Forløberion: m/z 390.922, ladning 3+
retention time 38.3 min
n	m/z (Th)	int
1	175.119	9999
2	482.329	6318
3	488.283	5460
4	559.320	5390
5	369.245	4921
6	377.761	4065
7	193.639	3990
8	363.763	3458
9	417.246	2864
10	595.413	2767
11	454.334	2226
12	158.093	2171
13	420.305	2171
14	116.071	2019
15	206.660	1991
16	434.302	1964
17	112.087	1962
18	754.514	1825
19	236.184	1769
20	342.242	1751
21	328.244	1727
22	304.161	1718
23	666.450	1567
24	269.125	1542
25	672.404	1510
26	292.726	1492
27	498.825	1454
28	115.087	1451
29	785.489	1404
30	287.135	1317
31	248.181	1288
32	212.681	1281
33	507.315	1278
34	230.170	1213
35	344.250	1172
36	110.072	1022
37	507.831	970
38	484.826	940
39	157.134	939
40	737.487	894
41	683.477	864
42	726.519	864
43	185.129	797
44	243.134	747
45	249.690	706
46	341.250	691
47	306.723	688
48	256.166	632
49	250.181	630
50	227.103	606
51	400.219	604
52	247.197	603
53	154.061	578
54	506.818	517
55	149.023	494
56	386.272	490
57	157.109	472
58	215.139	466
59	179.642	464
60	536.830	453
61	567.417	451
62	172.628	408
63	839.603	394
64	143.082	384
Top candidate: [TMT6plex]-RLLAALER
Confidence: 0.99
Monoisotopic mass: 1169.7447 Da; Explained intensity: 70%; Cleavages seen: 7 of 7; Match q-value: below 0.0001; Residues the ladder does not order: none
Labelled peaks: y1 175.12 | b2-NH3 482.33 | y4 488.28 | y5 559.32 | b5-NH3++ 369.25 | b5++ 377.76 | b1++ 193.64 | y3 417.25 | b3-NH3 595.41 | y1-NH3 158.09 | b6++ 434.30 | imm. R-NH3 112.09 | b5 754.51 | b4++ 342.24 | y2 304.16 | b4-NH3 666.45 | y6 672.40 | b7++ 498.83 | internal AA-CO 115.09 | y7 785.49 | y2-NH3 287.14 | cleaved tag 230.17 | internal LA-CO 157.13 | b5-NH3 737.49 | b4 683.48 | a5 726.52 | internal LA 185.13 | internal LE 243.13 | b3++ 306.72 | internal LAA 256.17 | b2++ 250.18 | y3-NH3 400.22 | b1 386.27 | y1-H2O 157.11 | internal LE-CO 215.14 | internal AA 143.08

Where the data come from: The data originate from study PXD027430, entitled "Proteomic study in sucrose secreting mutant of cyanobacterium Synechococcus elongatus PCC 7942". The sample was taken from Synechococcus elongatus PCC 7942 = FACHB-805. Sample conditions: strain: PCC 7942. The proteins had been digested by trypsin. Analysis was carried out on Q Exactive HF.